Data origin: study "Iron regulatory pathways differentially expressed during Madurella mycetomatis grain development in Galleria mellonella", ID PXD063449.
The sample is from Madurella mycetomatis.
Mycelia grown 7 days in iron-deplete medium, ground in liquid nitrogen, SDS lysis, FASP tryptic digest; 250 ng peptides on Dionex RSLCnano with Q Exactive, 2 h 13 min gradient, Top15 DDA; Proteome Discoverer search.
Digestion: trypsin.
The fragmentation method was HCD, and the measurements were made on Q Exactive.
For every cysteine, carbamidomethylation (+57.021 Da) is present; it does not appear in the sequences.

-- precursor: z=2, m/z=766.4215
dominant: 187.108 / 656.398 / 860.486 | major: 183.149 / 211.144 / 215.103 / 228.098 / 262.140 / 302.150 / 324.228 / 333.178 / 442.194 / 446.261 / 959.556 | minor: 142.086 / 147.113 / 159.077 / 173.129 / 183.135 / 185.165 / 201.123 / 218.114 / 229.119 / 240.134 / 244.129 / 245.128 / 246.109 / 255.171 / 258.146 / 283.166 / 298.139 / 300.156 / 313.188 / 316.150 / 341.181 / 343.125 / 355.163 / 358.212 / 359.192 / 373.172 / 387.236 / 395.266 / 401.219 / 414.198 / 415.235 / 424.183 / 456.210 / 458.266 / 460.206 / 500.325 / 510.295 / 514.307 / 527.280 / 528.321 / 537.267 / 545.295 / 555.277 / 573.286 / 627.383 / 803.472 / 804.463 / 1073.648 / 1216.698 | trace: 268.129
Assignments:
147.113: y1+ +K
262.140: y2+ +D
333.178: y3+ +A
446.261: y4+ +I
656.398: y6+ +PI
803.472: y7+ +F
860.486: y8+ +G
959.556: y9+ +V
1216.698: y12+ +GSL
215.103: b2+ +DV
316.150: b3+ +T
373.172: b4+ +G
460.206: b5+ +S
573.286: b6+ +L
244.129: y2-H2O+
298.139: b3-H2O+
355.163: b4-H2O+
442.194: b5-H2O+
555.277: b6-H2O+
187.108: a2+
545.295: a6+
159.077: internal-TG
173.129: internal-VT-CO
183.149: internal-PI-CO
201.123: internal-VT
211.144: internal-PI
228.098: internal-TGS-H2O
240.134: internal-VTG-H2O
245.128: internal-FP
246.109: internal-TGS
258.146: internal-VTG
300.156: internal-IAD
302.150: internal-GFP
324.228: internal-PII
358.212: internal-FPI
359.192: internal-TGSL
395.266: internal-PIIA
401.219: internal-VGFP
415.235: internal-GFPI
510.295: internal-PIIAD
Proposed sequence: DVTGSLVGFPIIADK
Posterior probability: 99%
Next best: nothing close
Elemental formula: C70H114N16O22; Mass error: -0.6 ppm; Backbone bonds with an ion: 12 of 14; Protein: Mitochondrial peroxiredoxin PRX1 (MMYC01_202536, A0A175W8P5); Position in protein: 92-106; Order taken from the database: D1-V2, P10-I11